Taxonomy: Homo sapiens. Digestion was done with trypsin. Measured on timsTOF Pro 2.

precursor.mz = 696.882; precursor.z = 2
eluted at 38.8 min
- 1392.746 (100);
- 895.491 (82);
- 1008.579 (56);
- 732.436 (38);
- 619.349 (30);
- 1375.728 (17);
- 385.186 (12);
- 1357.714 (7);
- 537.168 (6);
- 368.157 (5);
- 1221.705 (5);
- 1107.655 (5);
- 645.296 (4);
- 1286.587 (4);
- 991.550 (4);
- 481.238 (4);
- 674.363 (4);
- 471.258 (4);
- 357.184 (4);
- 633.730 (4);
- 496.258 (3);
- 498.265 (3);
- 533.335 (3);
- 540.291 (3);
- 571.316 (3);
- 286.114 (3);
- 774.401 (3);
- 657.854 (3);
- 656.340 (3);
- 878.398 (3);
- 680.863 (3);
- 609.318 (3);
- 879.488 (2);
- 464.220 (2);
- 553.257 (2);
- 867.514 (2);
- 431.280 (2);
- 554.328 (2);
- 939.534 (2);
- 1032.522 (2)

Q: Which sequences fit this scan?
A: GNNVLYISTQKR (99%)

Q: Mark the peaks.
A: 431.280 y3 | 619.349 y5 | 732.436 y6 | 895.491 y7 | 1008.579 y8 | 1107.655 y9 | 554.328 y9++ | 1221.705 y10 | 286.114 b3 | 385.186 b4 | 498.265 b5 | 774.401 b7 | 991.550 y8-NH3 | 368.157 b4-NH3 | 481.238 b5-NH3

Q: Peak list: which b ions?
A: b3, b4, b5 and b7.

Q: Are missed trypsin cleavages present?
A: No cut occurred after K11, so the count is 1.

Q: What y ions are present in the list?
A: y3, y5, y6, y7, y8, y9 and y10.

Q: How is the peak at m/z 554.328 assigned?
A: m/z: 554.328 | Ion: y9++ | Description: the last 9 residues (VLYISTQKR), charge 2+